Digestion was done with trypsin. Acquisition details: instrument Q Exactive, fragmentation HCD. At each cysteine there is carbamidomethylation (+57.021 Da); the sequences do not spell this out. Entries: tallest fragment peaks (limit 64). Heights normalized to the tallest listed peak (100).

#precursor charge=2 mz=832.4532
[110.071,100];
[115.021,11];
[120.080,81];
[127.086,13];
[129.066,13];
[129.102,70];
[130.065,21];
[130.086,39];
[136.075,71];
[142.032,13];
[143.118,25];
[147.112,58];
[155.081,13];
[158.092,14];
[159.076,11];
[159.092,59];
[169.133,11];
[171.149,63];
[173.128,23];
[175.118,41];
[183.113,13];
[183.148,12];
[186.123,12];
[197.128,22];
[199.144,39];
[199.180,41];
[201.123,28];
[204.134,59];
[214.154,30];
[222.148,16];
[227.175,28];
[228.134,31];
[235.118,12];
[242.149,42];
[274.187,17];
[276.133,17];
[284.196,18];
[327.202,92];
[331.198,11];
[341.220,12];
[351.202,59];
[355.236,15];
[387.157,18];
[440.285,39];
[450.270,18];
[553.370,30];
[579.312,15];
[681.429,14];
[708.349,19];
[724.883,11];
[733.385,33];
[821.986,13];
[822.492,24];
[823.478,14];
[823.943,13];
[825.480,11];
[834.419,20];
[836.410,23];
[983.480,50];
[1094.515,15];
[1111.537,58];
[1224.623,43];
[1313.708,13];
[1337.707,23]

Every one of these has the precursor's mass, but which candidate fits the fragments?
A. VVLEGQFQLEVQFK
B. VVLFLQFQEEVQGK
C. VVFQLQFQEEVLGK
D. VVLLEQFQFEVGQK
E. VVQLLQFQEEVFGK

E
Matched ions (b and y): 3 for A, 4 for B, 4 for C, 3 for D and 18 for E.

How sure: secure, 99%
Marked peaks: immonium F 120.08, y1-H2O 129.10, y1-NH3 130.09, y1 147.11, a2 171.15, y2-H2O 186.12, b2 199.14, int. LL-CO 199.18, y2 204.13, int. QL-CO 214.15, int. LL 227.18, int. VQ 228.13, int. QL 242.15, int. QF 276.13, b3 327.20, int. VQL 341.22, y3 351.20, int. QLL 355.24, b4 440.29, y4 450.27, b5 553.37, y5 579.31, b6 681.43, y6 708.35, y12 2+ 733.39, prec-NH3 2+ 823.94, y7 836.41, y8 983.48, y9-NH3 1094.52, y9 1111.54, y10 1224.62, b11 1313.71, y11 1337.71